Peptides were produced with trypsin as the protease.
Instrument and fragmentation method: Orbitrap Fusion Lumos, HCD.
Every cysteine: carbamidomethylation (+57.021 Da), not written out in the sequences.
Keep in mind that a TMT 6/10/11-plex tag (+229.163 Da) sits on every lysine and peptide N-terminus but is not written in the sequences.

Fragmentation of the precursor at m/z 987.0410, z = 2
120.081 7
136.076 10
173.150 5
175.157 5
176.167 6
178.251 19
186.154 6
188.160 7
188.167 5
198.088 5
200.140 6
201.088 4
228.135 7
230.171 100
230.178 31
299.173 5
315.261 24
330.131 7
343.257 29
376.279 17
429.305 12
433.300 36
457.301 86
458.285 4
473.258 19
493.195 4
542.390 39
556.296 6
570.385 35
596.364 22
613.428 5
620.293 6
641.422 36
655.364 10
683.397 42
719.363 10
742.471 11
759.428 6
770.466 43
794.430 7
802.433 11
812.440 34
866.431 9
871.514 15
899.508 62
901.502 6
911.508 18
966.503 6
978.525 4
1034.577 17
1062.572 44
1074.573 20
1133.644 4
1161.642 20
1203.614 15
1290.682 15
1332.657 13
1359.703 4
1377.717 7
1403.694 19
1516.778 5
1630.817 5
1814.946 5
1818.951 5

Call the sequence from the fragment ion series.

The precursor ion at m/z 987.0410 carries charge 2+, so its neutral mass is 1972.067 Da.

The y series is read from the C-terminus and starts from water plus a proton (19.018):
y1 376.279: +357.261 = K(+229.16)
y2 433.300: +57.021 = G
y3 596.364: +163.064 = Y
y4 683.397: +87.033 = S
y5 812.440: +129.043 = E
y6 911.508: +99.068 = V
y7 1074.573: +163.065 = Y
y8 1203.614: +129.041 = E
y9 1332.657: +129.043 = E
y10 1403.694: +71.037 = A
y11 1516.778: +113.084 = L/I
y12 1630.817: +114.039 = N
The last y ion falls 342.26 short of MH+, which corresponds to L/I with the terminal +229.16

The b-ion series, read from the N-terminus, with a start of 1.007 (one proton):
b1 343.257: +342.250 = L/I with the terminal +229.16
b2 457.301: +114.044 = N
b3 570.385: +113.084 = L/I
b4 641.422: +71.037 = A
b5 770.466: +129.044 = E
b6 899.508: +129.042 = E
b7 1062.572: +163.064 = Y
b8 1161.642: +99.070 = V
b9 1290.682: +129.040 = E
b10 1377.717: +87.035 = S
Subtract the last b ion from the whole peptide (MH+, less water): 577.35 = an open gap

The spectrum matches LNIAEEYVESYGK, whose calculated mass is 1972.056 Da. Telling L from I takes more than these masses.

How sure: 0.99
Matched peaks: 376.279: y1; 433.300: y2; 596.364: y3; 683.397: y4; 812.440: y5; 911.508: y6; 1074.573: y7; 1203.614: y8; 1332.657: y9; 1403.694: y10; 1516.778: y11; 1630.817: y12; 343.257: b1; 457.301: b2; 570.385: b3; 641.422: b4; 770.466: b5; 899.508: b6; 1062.572: b7; 1161.642: b8; 1290.682: b9; 1377.717: b10; 794.430: y5-H2O; 1359.703: b10-H2O; 315.261: a1; 429.305: a2; 542.390: a3; 613.428: a4; 742.471: a5; 871.514: a6; 1034.577: a7; 1133.644: a8; 978.525: prec-NH3^2; 200.140: int. NI-CO; 201.088: int. AE; 228.135: int. NI; 299.173: int. NIA; 330.131: int. AEE; 493.195: int. AEEY; 136.076: imm. Y; 230.171: intact tag